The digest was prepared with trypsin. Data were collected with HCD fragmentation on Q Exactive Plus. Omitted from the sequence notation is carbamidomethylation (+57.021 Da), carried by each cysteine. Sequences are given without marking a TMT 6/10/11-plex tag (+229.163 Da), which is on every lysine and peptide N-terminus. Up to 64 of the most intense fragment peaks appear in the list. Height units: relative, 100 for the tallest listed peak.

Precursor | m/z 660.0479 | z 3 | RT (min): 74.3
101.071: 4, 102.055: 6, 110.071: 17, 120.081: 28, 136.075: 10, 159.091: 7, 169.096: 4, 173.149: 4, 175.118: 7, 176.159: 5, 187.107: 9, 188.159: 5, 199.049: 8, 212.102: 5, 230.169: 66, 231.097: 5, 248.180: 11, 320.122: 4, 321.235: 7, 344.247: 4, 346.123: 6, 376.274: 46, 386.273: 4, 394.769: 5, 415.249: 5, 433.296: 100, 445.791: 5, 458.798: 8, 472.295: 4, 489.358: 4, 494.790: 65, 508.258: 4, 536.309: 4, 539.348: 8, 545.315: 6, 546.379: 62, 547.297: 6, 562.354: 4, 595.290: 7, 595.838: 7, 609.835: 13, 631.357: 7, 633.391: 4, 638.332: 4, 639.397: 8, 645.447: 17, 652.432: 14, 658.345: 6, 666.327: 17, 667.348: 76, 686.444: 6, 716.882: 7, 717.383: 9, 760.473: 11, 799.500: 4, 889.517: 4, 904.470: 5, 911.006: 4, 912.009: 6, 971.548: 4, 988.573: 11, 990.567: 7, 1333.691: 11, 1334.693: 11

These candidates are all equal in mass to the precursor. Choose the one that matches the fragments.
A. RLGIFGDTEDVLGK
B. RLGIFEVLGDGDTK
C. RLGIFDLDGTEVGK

Answer: A

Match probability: 0.99
Annotation: 376.274 is y1; 433.296 is y2; 546.379 is y3; 645.447 is y4; 760.473 is y5; 889.517 is y6; 990.567 is y7; 386.273 is b1; 988.573 is b7; 494.790 is b7 2+; 545.315 is b8 2+; 609.835 is b9 2+; 1333.691 is b10; 667.348 is b10 2+; 716.882 is b11 2+; 539.348 is b3-NH3; 652.432 is b4-NH3; 799.500 is b5-NH3; 971.548 is b7-NH3; 536.309 is b8-H2O 2+; 658.345 is b10-H2O 2+; 231.097 is internal TE; 320.122 is internal FGD; 346.123 is internal DTE; 102.055 is Imm-E; 120.081 is Imm-F; 230.169 is tag ion; 717.383 is b11 2+ 13C; 1334.693 is b10 13C